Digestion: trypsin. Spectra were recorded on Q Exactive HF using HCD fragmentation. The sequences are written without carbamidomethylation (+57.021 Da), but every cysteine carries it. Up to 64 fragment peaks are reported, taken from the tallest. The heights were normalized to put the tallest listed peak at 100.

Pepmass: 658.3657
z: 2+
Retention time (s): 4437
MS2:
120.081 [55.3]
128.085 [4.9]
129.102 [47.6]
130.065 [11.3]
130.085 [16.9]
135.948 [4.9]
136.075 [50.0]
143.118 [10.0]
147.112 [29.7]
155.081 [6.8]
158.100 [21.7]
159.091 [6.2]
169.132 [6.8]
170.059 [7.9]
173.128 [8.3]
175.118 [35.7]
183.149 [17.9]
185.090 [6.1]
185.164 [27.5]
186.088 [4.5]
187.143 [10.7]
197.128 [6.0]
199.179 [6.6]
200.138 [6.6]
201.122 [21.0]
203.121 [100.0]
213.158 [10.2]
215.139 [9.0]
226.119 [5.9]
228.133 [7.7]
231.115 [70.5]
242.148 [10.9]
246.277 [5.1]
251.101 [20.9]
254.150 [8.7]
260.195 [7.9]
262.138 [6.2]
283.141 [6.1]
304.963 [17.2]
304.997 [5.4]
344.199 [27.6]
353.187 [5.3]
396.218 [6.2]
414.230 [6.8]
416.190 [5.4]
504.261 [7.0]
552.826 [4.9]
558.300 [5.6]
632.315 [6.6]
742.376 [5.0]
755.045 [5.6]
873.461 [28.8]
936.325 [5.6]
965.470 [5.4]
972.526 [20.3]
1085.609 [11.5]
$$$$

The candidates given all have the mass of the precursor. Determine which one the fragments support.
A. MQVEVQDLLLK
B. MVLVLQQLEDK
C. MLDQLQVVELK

MVLVLQQLEDK, candidate B. Matched fragment ions of the b and y series: 2 for A, 9 for B and 2 for C.

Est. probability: 99%
Assignments: a2 203.121, b2 231.115, y1-H2O 129.102, y1 147.112, y7 873.461, b3 344.199, y8 972.526, y1-NH3 130.085, y9 1085.609, y4 504.261, y5 632.315, y2 262.138, y6-H2O 742.376